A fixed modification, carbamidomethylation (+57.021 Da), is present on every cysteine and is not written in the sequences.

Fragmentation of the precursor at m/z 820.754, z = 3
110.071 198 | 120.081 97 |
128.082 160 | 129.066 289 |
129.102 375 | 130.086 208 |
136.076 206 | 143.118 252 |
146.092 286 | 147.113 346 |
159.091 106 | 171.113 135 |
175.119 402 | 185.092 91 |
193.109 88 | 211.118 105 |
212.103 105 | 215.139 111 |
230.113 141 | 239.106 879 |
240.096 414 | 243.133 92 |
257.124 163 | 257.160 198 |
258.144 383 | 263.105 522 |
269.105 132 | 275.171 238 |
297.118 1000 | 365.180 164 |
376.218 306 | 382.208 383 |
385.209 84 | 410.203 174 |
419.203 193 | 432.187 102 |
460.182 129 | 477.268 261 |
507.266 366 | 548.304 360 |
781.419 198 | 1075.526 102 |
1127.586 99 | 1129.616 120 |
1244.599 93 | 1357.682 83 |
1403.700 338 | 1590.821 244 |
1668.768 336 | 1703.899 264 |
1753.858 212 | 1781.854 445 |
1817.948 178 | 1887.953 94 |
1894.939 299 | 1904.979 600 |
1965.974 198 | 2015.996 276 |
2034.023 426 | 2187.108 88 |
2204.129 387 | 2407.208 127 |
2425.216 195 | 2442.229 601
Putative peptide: QQGLESNLSW[+31.9898]RPSGNLIATTQK, probability 85%
PTMs: dioxidation on W10
Calculated monoisotopic mass: 2459.2405 Da
Explained intensity: 58%
Order not shown by the fragments: G3-L4, S9-R11, P12-I17
Interpreted peaks: 147.11 is y1, 275.17 is y2, 376.22 is y3, 477.27 is y4, 548.30 is y5, 1129.62 is y11, 1590.82 is y14, 1703.90 is y15, 1817.95 is y16, 1904.98 is y17, 2034.02 is y18, 2204.13 is y20, 257.12 is b2, 129.10 is y1-H2O, 130.09 is y1-NH3, 257.16 is y2-H2O, 258.14 is y2-NH3, 1887.95 is y17-NH3, 2016.00 is y18-H2O, 2187.11 is y20-NH3, 240.10 is b2-NH3, 297.12 is b3-NH3, 410.20 is b4-NH3, 1668.77 is b15-H2O, 1781.85 is b16-H2O, 1894.94 is b17-H2O, 1965.97 is b18-H2O, 143.12 is internal-GL-CO, 171.11 is internal-GL, 185.09 is internal-PS, 212.10 is internal-TQ-H2O, 215.14 is internal-LE-CO, 230.11 is internal-TQ, 243.13 is internal-LE, 159.09 is imm(W)

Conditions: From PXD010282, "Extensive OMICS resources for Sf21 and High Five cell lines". The study's record names Spodoptera frugiperda and Trichoplusia ni. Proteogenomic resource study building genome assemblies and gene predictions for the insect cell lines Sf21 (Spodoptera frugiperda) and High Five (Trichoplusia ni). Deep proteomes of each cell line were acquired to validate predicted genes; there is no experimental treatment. Recorded for this sample: strain: Sf21; material: cells; extract: tryptic peptides, high pH reversed-phase prefractionated; method: MaxQuant Andromeda peak list, HCD FTMS. Proteins were digested with trypsin. The peak lists were processed by MaxQuant, which moves fragments of known charge to their 1+ m/z.